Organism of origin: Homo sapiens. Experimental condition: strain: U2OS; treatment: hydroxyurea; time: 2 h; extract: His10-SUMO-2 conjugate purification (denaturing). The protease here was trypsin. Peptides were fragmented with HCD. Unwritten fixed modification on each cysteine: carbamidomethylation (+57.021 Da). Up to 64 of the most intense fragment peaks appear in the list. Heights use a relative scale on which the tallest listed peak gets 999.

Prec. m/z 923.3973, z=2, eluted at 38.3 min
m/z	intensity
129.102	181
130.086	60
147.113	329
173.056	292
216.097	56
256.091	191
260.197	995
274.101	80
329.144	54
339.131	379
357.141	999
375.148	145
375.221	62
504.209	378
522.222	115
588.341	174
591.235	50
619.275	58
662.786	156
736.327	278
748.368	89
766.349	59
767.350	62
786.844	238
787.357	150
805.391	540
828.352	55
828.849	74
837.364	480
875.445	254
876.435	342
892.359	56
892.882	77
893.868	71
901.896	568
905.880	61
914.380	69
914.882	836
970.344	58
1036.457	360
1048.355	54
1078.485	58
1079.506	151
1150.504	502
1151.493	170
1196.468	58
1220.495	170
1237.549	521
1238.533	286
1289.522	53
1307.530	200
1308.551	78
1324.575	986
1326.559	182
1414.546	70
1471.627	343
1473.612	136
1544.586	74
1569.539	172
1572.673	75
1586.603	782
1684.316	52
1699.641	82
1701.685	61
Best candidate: [Carbamyl]-ETTFSSNCAGCGRDIK
Conf.: 99%
Mods: carbamylation on the N-terminus | Chemical formula: C72H116N24O29S2 | Calculated monoisotopic mass: 1844.7781 Da | Source protein: Actin-binding LIM protein 1 (ABLIM1, O14639) | Position in protein: 219-234
Fragment matches:
129.102	181	y1-18
130.086	60	y1-17
147.113	329	y1
173.056	292	b1
216.097	56	unassigned
256.091	191	b2-18
260.197	995	y2
274.101	80	b2
329.144	54	unassigned
339.131	379	unassigned
357.141	999	b3-18
375.148	145	b3
375.221	62	y3
504.209	378	b4-18
522.222	115	b4
588.341	174	y5
591.235	50	b5-18
619.275	58	y11^2
662.786	156	y12^2
736.327	278	y13^2
748.368	89	y6
766.349	59	unassigned
767.350	62	unassigned
786.844	238	y14^2
787.357	150	unassigned
805.391	540	y7
828.352	55	y15-18^2
828.849	74	y15-17^2
837.364	480	y15^2
875.445	254	unassigned
876.435	342	y8
892.359	56	unassigned
892.882	77	unassigned
893.868	71	unassigned
901.896	568	unassigned
905.880	61	unassigned
914.380	69	precursor-18^2
914.882	836	precursor-17^2
970.344	58	b8
1036.457	360	y9
1048.355	54	unassigned
1078.485	58	unassigned
1079.506	151	unassigned
1150.504	502	y10
1151.493	170	unassigned
1196.468	58	unassigned
1220.495	170	y11-17
1237.549	521	y11
1238.533	286	unassigned
1289.522	53	unassigned
1307.530	200	y12-17
1308.551	78	unassigned
1324.575	986	y12
1326.559	182	unassigned
1414.546	70	unassigned
1471.627	343	y13
1473.612	136	unassigned
1544.586	74	unassigned
1569.539	172	b14-17
1572.673	75	y14
1586.603	782	b14
1684.316	52	unassigned
1699.641	82	b15
1701.685	61	unassigned